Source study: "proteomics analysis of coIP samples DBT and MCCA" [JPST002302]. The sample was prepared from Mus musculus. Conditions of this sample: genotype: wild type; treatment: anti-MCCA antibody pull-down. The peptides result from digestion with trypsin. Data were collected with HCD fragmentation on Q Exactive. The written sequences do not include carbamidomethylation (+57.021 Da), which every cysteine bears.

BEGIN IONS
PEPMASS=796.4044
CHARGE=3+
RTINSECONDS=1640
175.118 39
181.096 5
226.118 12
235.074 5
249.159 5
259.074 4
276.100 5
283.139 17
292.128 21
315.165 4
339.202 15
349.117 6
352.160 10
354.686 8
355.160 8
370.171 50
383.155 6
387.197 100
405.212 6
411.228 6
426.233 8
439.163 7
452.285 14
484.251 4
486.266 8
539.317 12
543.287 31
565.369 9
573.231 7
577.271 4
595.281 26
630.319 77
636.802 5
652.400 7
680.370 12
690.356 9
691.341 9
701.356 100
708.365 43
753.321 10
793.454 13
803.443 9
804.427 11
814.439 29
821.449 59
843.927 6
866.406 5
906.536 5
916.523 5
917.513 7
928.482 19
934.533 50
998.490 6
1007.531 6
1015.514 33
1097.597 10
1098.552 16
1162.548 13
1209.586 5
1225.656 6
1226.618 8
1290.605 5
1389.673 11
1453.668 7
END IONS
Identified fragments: y1 = 175.118 | y3 = 387.197 | y4 = 486.266 | y5 = 543.287 | y6 = 630.319 | y7 = 701.356 | y8 = 814.439 | y9 = 928.482 | y10 = 1015.514 | y11 = 1162.548 | y12 = 1290.605 | y13 = 1453.668 | b3 = 283.139 | b4 = 370.171 | b6 = 595.281 | b7 = 708.365 | b8 = 821.449 | b9 = 934.533 | b10 = 1097.597 | b11 = 1225.656 | y10-NH3 = 998.490 | y11-CH4SO = 1098.552 | y12-H2O 2+ = 636.802 | y13-CH4SO = 1389.673 | b4-H2O = 352.160 | b6-H2O = 577.271 | b7-H2O = 690.356 | b7-NH3 = 691.341 | b8-H2O = 803.443 | b8-NH3 = 804.427 | b9-H2O = 916.523 | b9-NH3 = 917.513 | a7 = 680.370 | a8 = 793.454 | a9 = 906.536 | internal PQ = 226.118 | internal M[+15.9949]S = 235.074 | internal QM[+15.9949] = 276.100 | internal YQ = 292.128 | internal SNL = 315.165 | internal PQL = 339.202 | internal M[+15.9949]SN = 349.117 | internal IYQ = 405.212 | internal SPQL = 426.233 | internal YQM[+15.9949] = 439.163 | internal PQLL = 452.285 | internal PQLLI = 565.369
Peptide: PGQSPQLLIYQM[+15.9949]SNLASGVPDR
Probability: 50%
Close rivals: PGQSPQLLLYQM[+15.9949]SNLASGVPDR - 50%
Mass alone cannot separate the I and L versions.
Observed mass: 2386.191 Da